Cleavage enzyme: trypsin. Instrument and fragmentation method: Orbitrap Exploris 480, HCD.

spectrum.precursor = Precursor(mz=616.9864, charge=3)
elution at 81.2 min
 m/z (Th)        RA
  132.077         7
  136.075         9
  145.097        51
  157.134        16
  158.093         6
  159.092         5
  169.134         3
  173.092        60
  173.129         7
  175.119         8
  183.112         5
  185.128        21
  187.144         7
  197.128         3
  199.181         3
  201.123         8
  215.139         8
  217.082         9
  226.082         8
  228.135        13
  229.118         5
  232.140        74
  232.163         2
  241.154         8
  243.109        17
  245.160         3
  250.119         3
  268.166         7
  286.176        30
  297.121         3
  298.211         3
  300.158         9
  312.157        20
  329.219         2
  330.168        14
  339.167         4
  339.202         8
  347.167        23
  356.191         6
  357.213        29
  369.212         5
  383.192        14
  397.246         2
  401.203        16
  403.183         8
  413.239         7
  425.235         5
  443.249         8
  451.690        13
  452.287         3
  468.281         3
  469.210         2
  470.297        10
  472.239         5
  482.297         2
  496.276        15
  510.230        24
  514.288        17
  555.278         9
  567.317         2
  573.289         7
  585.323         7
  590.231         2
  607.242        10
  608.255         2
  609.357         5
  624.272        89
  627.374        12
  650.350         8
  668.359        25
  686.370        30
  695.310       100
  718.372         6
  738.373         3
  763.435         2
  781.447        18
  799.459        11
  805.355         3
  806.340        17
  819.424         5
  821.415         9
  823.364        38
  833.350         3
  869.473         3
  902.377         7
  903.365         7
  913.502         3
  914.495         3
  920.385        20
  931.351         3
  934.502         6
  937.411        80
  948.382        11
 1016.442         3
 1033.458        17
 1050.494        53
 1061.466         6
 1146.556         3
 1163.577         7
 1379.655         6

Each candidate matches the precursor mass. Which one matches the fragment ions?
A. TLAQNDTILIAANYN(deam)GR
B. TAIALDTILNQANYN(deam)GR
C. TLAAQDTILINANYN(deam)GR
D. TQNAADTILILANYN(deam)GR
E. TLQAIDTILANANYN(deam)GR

The answer is B.

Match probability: 99%
Labelled peaks: {"y6+": 695.310, "y5+": 624.272, "y8+": 937.411, "y2+": 232.140, "b2+": 173.092, "y9+": 1050.494, "a2+": 145.097, "y7+": 823.364, "b7+": 686.370, "b3+": 286.176, "b4+": 357.213, "b7-H2O+": 668.359, "y4+": 510.230, "y3+": 347.167, "int. AI": 185.128, "y8-NH3+": 920.385, "int. LDT-H2O": 312.157, "b8-H2O+": 781.447, "int. NQ": 243.109, "y7-NH3+": 806.340, "int. ALDT": 401.203, "int. AI-CO": 157.134, "int. LDT": 330.168, "int. LN": 228.135, "b8+": 799.459, "b5+": 470.297, "y5-NH3+": 607.242, "int. DT": 217.082, "int. ALD": 300.158, "immonium Y": 136.075, "y1+": 175.119, "b4-H2O+": 339.202, "int. TI": 215.139, "int. LDTI": 443.249, "int. LD-CO": 201.123, "y10+": 1163.577, "int. TI-CO": 187.144, "b3-H2O+": 268.166, "int. IALD": 413.239, "b6+": 585.323, "y1-NH3+": 158.093, "y12+": 1379.655, "int. LNQ": 356.191, "int. LD": 229.118, "int. TI-H2O": 197.128, "b5-H2O+": 452.287, "int. IAL": 298.211, "y10-NH3+": 1146.556, "b6-H2O+": 567.317, "y8++": 469.210, "a4+": 329.219}